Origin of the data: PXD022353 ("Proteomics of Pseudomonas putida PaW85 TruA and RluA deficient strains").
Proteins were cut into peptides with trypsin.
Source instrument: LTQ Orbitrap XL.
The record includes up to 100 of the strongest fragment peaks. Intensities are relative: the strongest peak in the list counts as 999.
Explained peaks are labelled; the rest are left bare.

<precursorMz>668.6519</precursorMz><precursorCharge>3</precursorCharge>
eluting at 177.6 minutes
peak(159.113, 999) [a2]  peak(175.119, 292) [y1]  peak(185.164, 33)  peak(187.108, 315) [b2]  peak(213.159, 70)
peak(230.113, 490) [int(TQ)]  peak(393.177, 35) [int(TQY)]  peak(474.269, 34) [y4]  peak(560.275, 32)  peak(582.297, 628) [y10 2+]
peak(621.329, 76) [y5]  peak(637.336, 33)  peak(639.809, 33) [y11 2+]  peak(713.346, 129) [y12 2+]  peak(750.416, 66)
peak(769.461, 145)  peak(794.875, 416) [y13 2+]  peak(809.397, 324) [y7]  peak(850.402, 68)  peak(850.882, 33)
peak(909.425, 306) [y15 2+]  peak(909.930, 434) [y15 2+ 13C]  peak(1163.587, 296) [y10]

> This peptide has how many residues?
Its length is 17 residues.

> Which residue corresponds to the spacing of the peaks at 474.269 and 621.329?
Observed difference: 147.060. Matching residue: phenylalanine (F). Residue mass: 147.068.

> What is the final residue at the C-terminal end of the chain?
The residue is arginine (R).

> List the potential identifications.
SVTQYFDPEKGMFLADR (0.90)

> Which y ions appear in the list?
y1, y4, y5, y7, y10, y11, y12, y13 and y15.

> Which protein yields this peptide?
Methionine--tRNA ligase (metG, Q88NV7), residues 123 to 139.

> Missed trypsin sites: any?
The count is 1, after K10.